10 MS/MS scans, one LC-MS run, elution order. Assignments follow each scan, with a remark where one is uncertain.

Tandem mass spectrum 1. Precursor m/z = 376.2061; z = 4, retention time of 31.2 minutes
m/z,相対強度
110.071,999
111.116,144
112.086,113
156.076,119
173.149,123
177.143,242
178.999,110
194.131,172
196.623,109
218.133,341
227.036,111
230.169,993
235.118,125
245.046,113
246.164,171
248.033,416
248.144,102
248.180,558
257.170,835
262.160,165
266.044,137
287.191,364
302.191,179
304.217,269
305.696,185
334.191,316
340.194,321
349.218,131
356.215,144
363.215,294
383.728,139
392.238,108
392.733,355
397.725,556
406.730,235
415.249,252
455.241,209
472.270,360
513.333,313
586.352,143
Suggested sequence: (+229.16)-GQGPRS(+79.97)PHK(+229.16) 0.99
Bonds covered: 6 of 8
Measured neutral mass: 1500.795 Da
Fragment annotation: 110.071 = H immonium; 230.169 = whole tag; 257.170 = y2^2+; 397.725 = b6-H3PO4^2+; 287.191 = b1; 472.270 = b3; 513.333 = y2; 363.215 = b5^2+; 415.249 = b2; 455.241 = b3-NH3; 305.696 = y3^2+; 112.086 = R-NH3 immonium

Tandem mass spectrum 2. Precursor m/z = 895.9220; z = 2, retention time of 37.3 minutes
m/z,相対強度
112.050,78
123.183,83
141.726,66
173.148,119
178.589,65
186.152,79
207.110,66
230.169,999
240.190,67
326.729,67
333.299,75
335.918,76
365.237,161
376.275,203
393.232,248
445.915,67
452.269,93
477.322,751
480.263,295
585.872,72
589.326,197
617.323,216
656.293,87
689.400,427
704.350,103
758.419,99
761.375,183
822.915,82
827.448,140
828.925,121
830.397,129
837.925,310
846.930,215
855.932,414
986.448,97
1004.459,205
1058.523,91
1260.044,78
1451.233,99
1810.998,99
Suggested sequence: (+229.16)-YSHSGSSS(+79.97)PDTK(+229.16) 0.95
Bonds covered: 8 of 11
Measured neutral mass: 1789.829 Da
Fragment annotation: 230.169 = whole tag; 477.322 = y2; 689.400 = y4; 480.263 = b2; 393.232 = b1; 617.323 = b3; 846.930 = parent-H3PO4^2+; 1004.459 = b8-H3PO4; 376.275 = y1; 589.326 = a3; 761.375 = b5; 365.237 = a1; 830.397 = b6-H2O; 704.350 = b4; 758.419 = y5-H3PO4; 452.269 = a2; 656.293 = y10^2+

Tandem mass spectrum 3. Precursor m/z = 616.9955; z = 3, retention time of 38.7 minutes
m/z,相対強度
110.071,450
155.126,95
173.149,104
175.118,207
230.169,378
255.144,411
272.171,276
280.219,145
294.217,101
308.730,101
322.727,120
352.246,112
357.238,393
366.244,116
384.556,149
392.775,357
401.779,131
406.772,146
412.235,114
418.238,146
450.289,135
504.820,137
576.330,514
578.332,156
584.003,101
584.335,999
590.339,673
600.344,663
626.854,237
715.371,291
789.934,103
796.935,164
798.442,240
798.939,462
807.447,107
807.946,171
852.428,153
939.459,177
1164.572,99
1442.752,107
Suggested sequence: (+229.16)-K(+229.16)GS(+79.97)VSHDTVQPR 0.99
Bonds covered: 8 of 11
Measured neutral mass: 1847.965 Da
Fragment annotation: 584.335 = parent-H3PO4^3+; 600.344 = y5; 576.330 = b7-H3PO4^2+; 110.071 = H immonium; 255.144 = y2-NH3; 357.238 = b3-H3PO4^2+; 230.169 = whole tag; 715.371 = y6; 272.171 = y2; 626.854 = b8-H3PO4^2+; 175.118 = y1; 939.459 = y8; 852.428 = y7; 406.772 = b4-H3PO4^2+; 450.289 = b5-H3PO4^2+; 322.727 = b2^2+; 294.217 = b1^2+; 1164.572 = y11-H3PO4

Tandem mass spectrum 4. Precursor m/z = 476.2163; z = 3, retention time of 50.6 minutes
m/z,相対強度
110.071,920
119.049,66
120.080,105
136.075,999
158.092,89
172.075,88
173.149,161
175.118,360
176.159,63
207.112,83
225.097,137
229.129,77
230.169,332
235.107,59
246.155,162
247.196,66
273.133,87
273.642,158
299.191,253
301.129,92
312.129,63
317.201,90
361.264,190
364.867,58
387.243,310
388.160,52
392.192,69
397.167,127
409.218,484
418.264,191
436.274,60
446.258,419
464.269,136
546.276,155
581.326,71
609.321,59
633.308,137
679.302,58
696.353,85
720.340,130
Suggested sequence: (+229.16)-S(+79.97)FYSSHYAR 0.90
Bonds covered: 7 of 8
Measured neutral mass: 1425.627 Da
Fragment annotation: 136.075 = Y immonium; 110.071 = H immonium; 409.218 = y3; 446.258 = b2-H3PO4; 175.118 = y1; 230.169 = whole tag; 246.155 = y2; 273.642 = y4^2+; 546.276 = y4; 225.097 = int SH; 633.308 = y5; 720.340 = y6; 397.167 = b1; 120.080 = F immonium; 301.129 = int HY; 158.092 = y1-NH3; 273.133 = int HY-CO; 696.353 = b4-H3PO4; 207.112 = int YA-CO; 229.129 = y2-NH3; 392.192 = y3-NH3; 312.129 = int SSH; 609.321 = b3-H3PO4; 235.107 = int YA; 679.302 = a3; 388.160 = int SHY

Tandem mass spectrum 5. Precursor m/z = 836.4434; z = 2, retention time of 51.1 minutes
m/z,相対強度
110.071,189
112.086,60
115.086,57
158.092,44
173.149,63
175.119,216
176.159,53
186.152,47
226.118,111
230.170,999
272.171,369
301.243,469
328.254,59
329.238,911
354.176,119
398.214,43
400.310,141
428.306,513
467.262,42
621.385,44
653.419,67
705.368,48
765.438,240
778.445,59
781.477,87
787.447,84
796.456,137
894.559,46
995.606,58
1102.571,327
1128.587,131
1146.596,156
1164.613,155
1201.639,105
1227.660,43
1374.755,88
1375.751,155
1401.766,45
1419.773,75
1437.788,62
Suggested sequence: (+229.16)-VVPQQITHTS(+79.97)PR 0.95; or (+229.16)-VVPQQITHT(+79.97)SPR 0.05
Bonds covered: 8 of 11
Measured neutral mass: 1670.872 Da
Fragment annotation (best match): 230.170 = whole tag; 329.238 = b1; 428.306 = b2; 301.243 = a1; 272.171 = y2; 175.119 = y1; 110.071 = H immonium; 1146.596 = y10-H3PO4; 400.310 = a2; 354.176 = int PQQ; 226.118 = int PQ; 781.477 = b5; 787.447 = parent-H3PO4^2+; 653.419 = b4; 112.086 = R-NH3 immonium; 995.606 = b7; 705.368 = int PQQITH; 894.559 = b6; 158.092 = y1-NH3; 467.262 = int PQQI

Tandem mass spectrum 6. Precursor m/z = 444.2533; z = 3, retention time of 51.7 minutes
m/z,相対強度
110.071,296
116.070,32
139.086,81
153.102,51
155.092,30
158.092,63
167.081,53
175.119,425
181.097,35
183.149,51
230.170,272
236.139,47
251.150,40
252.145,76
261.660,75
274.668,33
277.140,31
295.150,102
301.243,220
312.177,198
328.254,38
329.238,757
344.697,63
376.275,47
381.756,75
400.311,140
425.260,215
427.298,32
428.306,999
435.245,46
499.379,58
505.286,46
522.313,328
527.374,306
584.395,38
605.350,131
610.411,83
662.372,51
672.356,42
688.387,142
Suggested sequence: (+229.16)-VVVTT(+79.97)PLHR 0.90; or (+229.16)-VVVT(+79.97)TPLHR 0.05
Bonds covered: 7 of 8
Measured neutral mass: 1329.738 Da
Fragment annotation (best match): 428.306 = b2; 329.238 = b1; 175.119 = y1; 522.313 = y4; 527.374 = b3; 110.071 = H immonium; 230.170 = whole tag; 301.243 = a1; 425.260 = y3; 312.177 = y2; 400.311 = a2; 605.350 = y5-H3PO4; 295.150 = y2-NH3; 610.411 = b4-H2O; 261.660 = y4^2+; 158.092 = y1-NH3; 499.379 = a3; 505.286 = y4-NH3; 251.150 = int LH

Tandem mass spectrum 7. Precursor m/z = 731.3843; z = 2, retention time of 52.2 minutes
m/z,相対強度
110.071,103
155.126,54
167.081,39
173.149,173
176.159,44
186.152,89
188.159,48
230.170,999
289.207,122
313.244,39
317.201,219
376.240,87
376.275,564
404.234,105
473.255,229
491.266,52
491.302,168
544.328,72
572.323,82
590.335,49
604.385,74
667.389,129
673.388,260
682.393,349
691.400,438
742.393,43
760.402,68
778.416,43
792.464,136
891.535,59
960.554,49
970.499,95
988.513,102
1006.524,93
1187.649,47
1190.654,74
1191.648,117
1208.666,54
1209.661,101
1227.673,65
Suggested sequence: (+229.16)-SSS(+79.97)VTSIDK(+229.16) 0.75; or (+229.16)-SSSVTS(+79.97)IDK(+229.16) 0.10; or (+229.16)-SSSVT(+79.97)SIDK(+229.16) 0.10
Measured neutral mass: 1460.754 Da
Fragment annotation (best match): 230.170 = whole tag; 376.275 = y1; 682.393 = parent-H3PO4^2+; 473.255 = b3-H3PO4; 317.201 = b1; 491.302 = y2; 792.464 = y5; 289.207 = a1; 404.234 = b2; 988.513 = b8-H3PO4; 376.240 = a2; 572.323 = b4-H3PO4; 604.385 = y3; 760.402 = b6-H3PO4; 891.535 = y6; 960.554 = y7-H3PO4

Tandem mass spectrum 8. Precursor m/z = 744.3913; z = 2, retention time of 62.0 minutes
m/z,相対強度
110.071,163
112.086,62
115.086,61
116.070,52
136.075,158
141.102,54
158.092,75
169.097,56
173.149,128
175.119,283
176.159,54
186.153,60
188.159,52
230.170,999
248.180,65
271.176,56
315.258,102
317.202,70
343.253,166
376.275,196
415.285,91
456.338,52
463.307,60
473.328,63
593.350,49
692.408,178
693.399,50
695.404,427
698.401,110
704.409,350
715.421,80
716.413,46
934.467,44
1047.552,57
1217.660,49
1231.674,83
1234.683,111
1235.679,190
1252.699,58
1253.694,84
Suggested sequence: (+229.16)-LLSGDS(+79.97)TEK(+229.16) 0.45; or (+229.16)-LLS(+79.97)GDSTEK(+229.16) 0.30; or (+229.16)-LLSGDST(+79.97)EK(+229.16) 0.25
Measured neutral mass: 1486.768 Da
Fragment annotation (best match): 230.170 = whole tag; 695.404 = parent-H3PO4^2+; 376.275 = y1; 343.253 = b1; 315.258 = a1; 715.421 = b5; 1047.552 = y8-H3PO4; 456.338 = b2; 934.467 = y7-H3PO4

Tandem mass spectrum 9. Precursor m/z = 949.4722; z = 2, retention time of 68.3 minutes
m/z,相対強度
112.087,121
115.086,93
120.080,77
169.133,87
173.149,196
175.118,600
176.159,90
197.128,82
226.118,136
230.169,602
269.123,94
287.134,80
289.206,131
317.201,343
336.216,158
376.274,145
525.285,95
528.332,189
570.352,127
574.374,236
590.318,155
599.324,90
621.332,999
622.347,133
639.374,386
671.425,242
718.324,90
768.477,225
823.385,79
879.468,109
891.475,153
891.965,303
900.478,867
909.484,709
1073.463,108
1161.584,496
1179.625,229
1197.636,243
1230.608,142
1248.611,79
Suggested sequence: (+229.16)-SPRS(+79.97)PQLSDFGLER 0.90
Bonds covered: 6 of 13
Measured neutral mass: 1896.930 Da
Fragment annotation: 621.332 = y5; 900.478 = parent-H3PO4^2+; 230.169 = whole tag; 175.118 = y1; 1161.584 = y10; 639.374 = b4-H3PO4; 317.201 = b1; 1179.625 = b9-H3PO4; 590.318 = b9-H3PO4^2+; 1230.608 = y11-H3PO4; 226.118 = int PQ; 289.206 = a1; 570.352 = b3; 112.087 = R-NH3 immonium; 287.134 = y2-NH3; 823.385 = y7; 120.080 = F immonium

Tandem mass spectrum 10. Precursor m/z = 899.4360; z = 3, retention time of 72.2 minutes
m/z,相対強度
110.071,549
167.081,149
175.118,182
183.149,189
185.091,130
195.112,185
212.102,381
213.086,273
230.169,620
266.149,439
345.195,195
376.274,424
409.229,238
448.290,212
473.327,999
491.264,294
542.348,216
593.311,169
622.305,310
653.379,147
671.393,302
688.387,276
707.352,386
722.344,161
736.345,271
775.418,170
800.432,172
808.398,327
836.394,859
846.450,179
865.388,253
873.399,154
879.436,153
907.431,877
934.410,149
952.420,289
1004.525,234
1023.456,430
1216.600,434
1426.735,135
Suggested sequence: (+229.16)-DFTNEAPPAPLPDASASPLS(+79.97)PHR 0.98
Bonds covered: 8 of 22
Measured neutral mass: 2695.286 Da
Fragment annotation: 907.431 = b6; 836.394 = b5; 230.169 = whole tag; 110.071 = H immonium; 266.149 = int APP; 1216.600 = y12-H3PO4; 707.352 = b4; 808.398 = a5; 688.387 = y6-H3PO4; 213.086 = int PD; 409.229 = y3; 1004.525 = y10-H3PO4; 345.195 = b1; 195.112 = int PP; 175.118 = y1; 846.450 = y8-H3PO4; 775.418 = y7-H3PO4; 593.311 = b3; 873.399 = y7; 879.436 = a6; 167.081 = int SP-H2O; 1426.735 = y14-H3PO4; 185.091 = int SP

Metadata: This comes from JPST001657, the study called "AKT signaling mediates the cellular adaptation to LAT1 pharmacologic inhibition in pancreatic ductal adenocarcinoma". The sample material stems from Homo sapiens. The study asks how pancreatic cancer cells adapt to pharmacologic inhibition of the amino acid transporter LAT1. MIA PaCa-2 cells were treated with the LAT1 inhibitor JPH203, and a second experiment combined it with the AKT inhibitor MK-2206. Each experiment is one TMT-multiplexed set: the phosphoproteomics set was enriched by IMAC and run as several fractions, and the combination set was run as two runs. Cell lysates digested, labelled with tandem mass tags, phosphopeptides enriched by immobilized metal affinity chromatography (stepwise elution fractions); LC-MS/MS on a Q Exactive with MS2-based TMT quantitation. The proteins underwent trypsin digestion. The data come from Q Exactive.